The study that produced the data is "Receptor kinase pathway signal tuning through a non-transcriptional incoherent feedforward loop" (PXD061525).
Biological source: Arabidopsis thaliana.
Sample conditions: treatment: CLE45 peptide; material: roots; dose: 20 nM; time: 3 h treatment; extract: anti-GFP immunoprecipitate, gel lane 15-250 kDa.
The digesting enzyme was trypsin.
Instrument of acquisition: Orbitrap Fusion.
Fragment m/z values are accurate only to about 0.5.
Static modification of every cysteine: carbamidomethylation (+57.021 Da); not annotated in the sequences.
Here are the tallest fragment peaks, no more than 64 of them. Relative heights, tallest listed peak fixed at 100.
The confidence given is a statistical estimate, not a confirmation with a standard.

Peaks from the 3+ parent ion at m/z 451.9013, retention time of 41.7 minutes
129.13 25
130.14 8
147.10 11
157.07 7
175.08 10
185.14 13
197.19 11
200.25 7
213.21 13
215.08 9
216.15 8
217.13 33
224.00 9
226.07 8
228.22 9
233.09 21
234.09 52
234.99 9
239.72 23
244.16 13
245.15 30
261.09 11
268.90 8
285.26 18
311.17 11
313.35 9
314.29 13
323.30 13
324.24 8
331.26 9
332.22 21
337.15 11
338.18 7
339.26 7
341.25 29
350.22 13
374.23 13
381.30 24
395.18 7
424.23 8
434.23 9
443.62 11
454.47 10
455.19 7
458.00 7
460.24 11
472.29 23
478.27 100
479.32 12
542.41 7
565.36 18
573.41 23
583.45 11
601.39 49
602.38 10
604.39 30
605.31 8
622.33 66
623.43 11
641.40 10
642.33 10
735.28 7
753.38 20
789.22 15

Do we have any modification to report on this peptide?
No modification to report.

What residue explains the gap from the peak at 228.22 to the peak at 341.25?
It works out to 113.03, which fits leucine or isoleucine (L/I) (residue mass 113.08).

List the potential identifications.
KVLMEMGSPFSK
Est. probability: 0.99

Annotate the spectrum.
* 129.13 = y1-H2O
* 147.10 = y1
* 200.25 = a2
* 217.13 = y2-NH3
* 228.22 = b2
* 234.09 = y2
* 313.35 = a3
* 323.30 = b3-H2O
* 341.25 = b3
* 381.30 = y3
* 395.18 = b7++
* 455.19 = b4-NH3
* 460.24 = y4-H2O
* 472.29 = b4
* 478.27 = y4
* 479.32 = y4 isotope
* 565.36 = y5
* 601.39 = b5
* 602.38 = b5 isotope
* 604.39 = b11++ or y11-H2O++
* 622.33 = y6
* 623.43 = y6 isotope
* 735.28 = y7-H2O
* 753.38 = y7

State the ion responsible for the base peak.
The peak at m/z 478.27 is y4: the last 4 residues (PFSK), charge 1+.